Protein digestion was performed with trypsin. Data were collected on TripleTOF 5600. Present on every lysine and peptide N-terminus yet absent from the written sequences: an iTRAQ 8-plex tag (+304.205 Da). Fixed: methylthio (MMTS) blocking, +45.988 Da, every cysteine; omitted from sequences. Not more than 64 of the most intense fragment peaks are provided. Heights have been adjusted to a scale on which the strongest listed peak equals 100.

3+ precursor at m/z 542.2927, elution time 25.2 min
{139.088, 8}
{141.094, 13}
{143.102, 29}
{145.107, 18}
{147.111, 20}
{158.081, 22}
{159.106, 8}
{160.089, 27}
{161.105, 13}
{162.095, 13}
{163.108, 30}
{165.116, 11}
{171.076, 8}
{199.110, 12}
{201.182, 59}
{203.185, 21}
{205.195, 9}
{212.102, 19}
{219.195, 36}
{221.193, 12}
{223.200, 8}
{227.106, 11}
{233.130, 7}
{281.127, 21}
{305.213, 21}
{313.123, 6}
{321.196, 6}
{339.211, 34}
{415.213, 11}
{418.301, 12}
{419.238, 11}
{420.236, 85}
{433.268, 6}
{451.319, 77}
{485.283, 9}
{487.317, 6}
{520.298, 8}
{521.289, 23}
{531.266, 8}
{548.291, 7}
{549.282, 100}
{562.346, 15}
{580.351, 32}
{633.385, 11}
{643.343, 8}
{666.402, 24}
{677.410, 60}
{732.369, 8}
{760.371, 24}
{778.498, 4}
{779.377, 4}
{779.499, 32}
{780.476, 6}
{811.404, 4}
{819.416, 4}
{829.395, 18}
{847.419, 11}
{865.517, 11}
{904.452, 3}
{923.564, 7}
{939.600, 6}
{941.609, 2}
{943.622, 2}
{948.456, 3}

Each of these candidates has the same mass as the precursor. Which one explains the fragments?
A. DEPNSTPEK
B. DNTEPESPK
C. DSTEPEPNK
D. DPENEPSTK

Option A: DEPNSTPEK. b and y ions matched to peaks: 9 for A, 2 for B, 2 for C and 3 for D.

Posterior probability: 99%
Peak annotations: 451.319 (y1) | 580.351 (y2) | 677.410 (y3) | 339.211 (y3(2+)) | 420.236 (b1) | 549.282 (b2) | 760.371 (b4) | 847.419 (b5) | 948.456 (b6) | 562.346 (y2-18) | 531.266 (b2-18) | 829.395 (b5-18) | 521.289 (a2) | 819.416 (a5) | 212.102 (PN internal) | 305.213 (tag ion)